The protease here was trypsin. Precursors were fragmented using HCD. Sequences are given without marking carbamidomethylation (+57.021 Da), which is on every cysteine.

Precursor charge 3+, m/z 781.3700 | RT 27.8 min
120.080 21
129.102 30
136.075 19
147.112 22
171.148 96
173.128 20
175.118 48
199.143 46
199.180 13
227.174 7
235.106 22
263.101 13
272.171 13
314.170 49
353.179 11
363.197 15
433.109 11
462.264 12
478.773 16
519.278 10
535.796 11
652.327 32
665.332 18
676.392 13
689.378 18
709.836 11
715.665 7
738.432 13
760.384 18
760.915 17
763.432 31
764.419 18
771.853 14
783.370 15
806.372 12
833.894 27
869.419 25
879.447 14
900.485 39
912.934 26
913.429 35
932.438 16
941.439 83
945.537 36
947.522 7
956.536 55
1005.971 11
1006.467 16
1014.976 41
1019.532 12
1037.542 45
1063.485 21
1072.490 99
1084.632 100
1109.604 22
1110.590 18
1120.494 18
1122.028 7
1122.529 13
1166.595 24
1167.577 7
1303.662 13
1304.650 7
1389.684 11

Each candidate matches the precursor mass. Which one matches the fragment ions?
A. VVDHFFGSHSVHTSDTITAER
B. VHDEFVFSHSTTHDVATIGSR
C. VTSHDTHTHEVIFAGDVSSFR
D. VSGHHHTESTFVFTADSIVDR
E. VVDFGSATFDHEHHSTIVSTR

(E)

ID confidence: confident, 99%
Assigned peaks:
1072.490	y19++
171.148	a2+
941.439	y17++
314.170	b3+
175.118	y1+
199.143	b2+
1037.542	y9+
1014.976	y18++
900.485	y8+
913.429	y16++ isotope
652.327	y11++
763.432	y7+
833.894	y14++
912.934	y16++
869.419	y15++
1166.595	y10+
235.106	int DF-CO
1063.485	y19-H2O++
120.080	immonium F
1006.467	y18-NH3++
932.438	y17-H2O++
363.197	y3+
783.370	y13++
1303.662	y11+
1122.529	y20++ isotope
263.101	int DF
676.392	y6+
462.264	y4+
1019.532	y9-H2O+
709.836	y12++
1005.971	y18-H2O++
519.278	y9++
1122.028	y20++